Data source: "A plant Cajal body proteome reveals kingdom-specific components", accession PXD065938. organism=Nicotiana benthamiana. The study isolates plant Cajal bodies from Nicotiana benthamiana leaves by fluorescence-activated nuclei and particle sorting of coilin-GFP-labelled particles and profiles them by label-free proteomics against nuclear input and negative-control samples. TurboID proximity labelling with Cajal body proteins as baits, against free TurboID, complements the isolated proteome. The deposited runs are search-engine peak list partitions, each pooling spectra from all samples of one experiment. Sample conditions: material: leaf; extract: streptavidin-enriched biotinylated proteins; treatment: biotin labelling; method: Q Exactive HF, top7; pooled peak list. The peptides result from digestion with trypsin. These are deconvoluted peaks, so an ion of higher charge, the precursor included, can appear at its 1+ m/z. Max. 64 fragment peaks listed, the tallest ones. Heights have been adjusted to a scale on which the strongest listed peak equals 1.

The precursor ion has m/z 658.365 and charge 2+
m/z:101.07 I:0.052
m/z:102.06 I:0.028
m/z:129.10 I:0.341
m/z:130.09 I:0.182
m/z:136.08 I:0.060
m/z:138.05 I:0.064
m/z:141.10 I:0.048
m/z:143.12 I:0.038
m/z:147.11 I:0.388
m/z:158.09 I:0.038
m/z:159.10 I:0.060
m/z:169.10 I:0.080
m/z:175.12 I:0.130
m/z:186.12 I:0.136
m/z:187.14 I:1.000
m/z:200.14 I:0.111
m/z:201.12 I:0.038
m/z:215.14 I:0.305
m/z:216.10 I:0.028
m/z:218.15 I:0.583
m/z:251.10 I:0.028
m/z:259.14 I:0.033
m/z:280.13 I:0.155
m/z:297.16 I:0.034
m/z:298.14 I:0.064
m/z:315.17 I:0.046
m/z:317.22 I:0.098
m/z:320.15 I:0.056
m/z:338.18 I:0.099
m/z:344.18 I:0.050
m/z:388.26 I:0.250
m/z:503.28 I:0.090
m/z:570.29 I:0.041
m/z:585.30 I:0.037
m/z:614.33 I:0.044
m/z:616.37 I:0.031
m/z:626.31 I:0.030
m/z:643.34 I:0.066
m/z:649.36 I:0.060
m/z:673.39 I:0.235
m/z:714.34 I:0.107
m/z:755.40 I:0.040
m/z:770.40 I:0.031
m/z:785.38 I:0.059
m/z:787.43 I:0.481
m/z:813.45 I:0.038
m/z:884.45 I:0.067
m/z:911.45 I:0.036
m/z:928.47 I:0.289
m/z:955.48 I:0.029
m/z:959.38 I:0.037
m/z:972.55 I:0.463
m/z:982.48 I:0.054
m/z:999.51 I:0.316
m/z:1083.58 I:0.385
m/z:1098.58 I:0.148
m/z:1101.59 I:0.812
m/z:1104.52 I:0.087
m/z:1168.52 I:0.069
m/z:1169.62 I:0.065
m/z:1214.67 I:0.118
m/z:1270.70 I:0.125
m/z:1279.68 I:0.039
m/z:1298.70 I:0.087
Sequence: TIEK[+57.0215]NGLDAVAK
Match probability: 90%
Modifications: carbamidomethylation on K4
Calculated mass: 1314.7143 Da
Matched intensity: 78%
Bonds covered: 11 of 11
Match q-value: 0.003
Peaks accounted for: 147.11 [y(1)+] | 218.15 [y(2)+] | 317.22 [y(3)+] | 388.26 [y(4)+] | 503.28 [y(5)+] | 616.37 [y(6)+] | 673.39 [y(7)+] | 787.43 [y(8)+] | 972.55 [y(9)+] | 1101.59 [y(10)+] | 1214.67 [y(11)+] | 215.14 [b(2)+] | 344.18 [b(3)+] | 643.34 [b(5)+] | 813.45 [b(7)+] | 928.47 [b(8)+] | 999.51 [b(9)+] | 1098.58 [b(10)+] | 1169.62 [b(11)+] | 129.10 [y(1)-H2O+] | 130.09 [y(1)-NH3+] | 200.14 [y(2)-H2O+] | 201.12 [y(2)-NH3+] | 770.40 [y(8)-NH3+] | 1083.58 [y(10)-H2O+] | 626.31 [b(5)-NH3+] | 911.45 [b(8)-NH3+] | 982.48 [b(9)-NH3+] | 187.14 [a(2)+] | 649.36 [precursor-H2O++] | 297.16 [int. EK[+57.0215]-H2O] | 315.17 [int. EK[+57.0215]] | 102.06 [Imm-E]